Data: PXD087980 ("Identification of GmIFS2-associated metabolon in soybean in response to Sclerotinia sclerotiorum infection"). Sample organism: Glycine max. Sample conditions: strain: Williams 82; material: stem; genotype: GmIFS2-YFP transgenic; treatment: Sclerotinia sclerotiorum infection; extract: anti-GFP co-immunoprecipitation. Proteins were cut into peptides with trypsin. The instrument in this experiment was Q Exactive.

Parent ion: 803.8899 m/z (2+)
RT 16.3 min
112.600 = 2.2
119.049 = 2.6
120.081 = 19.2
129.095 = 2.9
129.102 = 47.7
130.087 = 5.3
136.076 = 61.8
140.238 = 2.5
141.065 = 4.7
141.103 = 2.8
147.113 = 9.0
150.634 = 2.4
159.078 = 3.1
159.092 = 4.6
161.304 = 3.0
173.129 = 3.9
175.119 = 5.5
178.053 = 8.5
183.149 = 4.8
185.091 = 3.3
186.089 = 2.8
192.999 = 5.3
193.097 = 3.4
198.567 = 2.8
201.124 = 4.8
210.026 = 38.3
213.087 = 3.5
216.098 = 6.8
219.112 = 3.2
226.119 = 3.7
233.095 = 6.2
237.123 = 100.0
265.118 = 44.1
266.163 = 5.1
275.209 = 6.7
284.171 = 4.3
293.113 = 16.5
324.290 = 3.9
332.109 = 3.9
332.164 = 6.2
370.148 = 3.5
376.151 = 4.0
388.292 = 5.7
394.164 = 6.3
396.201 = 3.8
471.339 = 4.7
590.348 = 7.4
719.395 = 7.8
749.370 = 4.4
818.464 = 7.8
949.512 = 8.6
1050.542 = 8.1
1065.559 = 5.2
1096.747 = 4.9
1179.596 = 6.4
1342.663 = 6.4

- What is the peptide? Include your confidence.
  1) TYYETMVESDLKK (prob. 99%)

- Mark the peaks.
  y1-H2O+: 129.102
y1-NH3+: 130.087
immonium Y: 136.076
y1+: 147.113
internal TM: 233.095
a2+: 237.123
b2+: 265.118
y2+: 275.209
internal YE: 293.113
internal ESD: 332.109
internal TMV: 332.164
internal YET-H2O: 376.151
y3+: 388.292
internal YET: 394.164
y5+: 590.348
y6+: 719.395
y7+: 818.464
y8+: 949.512
y9+: 1050.542
y10+: 1179.596
y11+: 1342.663

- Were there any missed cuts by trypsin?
  1 left uncut: after K12.

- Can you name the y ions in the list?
  y1, y2, y3, y5, y6, y7, y8, y9, y10 and y11.

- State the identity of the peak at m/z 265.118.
  The annotation at m/z 265.118 is b2+, which stands for the first 2 residues (TY), charge 1+.

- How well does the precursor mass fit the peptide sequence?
  Theory gives m/z 803.8871; the error is then +3.5 ppm.